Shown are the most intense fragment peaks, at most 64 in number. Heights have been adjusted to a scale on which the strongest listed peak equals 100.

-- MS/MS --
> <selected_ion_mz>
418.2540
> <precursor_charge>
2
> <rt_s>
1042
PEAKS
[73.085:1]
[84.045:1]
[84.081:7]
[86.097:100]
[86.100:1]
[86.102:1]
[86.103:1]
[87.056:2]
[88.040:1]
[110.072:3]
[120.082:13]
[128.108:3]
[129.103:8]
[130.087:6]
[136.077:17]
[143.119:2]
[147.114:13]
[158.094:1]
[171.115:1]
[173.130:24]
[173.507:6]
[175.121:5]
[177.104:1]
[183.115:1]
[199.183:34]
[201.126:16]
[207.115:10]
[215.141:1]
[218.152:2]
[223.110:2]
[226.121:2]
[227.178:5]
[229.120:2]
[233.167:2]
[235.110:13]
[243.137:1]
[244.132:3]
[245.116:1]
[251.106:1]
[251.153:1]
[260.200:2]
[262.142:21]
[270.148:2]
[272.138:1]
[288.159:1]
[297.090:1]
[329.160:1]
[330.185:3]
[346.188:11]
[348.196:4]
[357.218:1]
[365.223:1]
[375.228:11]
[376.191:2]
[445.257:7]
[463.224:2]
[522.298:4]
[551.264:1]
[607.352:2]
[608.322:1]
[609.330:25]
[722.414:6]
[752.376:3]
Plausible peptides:
1. LISFIDK | low, 50%
2. ILSFIDK | low, 50%
Neutral mass: 834.493 Da
Matched peaks (top candidate): K-NH3 immonium 84.081 | L/I immonium 86.097 | D immonium 88.040 | F immonium 120.082 | y1-H2O 129.103 | y1-NH3 130.087 | y1 147.114 | internal-IS-CO 173.130 | internal-IS-H2O 183.115 | a2 199.183 | internal-IS 201.126 | internal-SF-CO 207.115 | b2 227.178 | internal-ID 229.120 | internal-SF 235.110 | y2-H2O 244.132 | y2-NH3 245.116 | y2 262.142 | internal-ISF-H2O 330.185 | internal-ISF 348.196 | y3-H2O 357.218 | y3 375.228 | internal-FID 376.191 | internal-SFID 463.224 | y4 522.298 | y5 609.330 | y6 722.414

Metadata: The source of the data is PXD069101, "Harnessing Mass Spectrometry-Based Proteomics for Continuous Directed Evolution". Biological source: Saccharomyces cerevisiae. Recorded for this sample: method: nano C18 LC, Orbitrap Fusion DDA, label-free. Protein digestion was performed with trypsin. Dissociation method: HCD.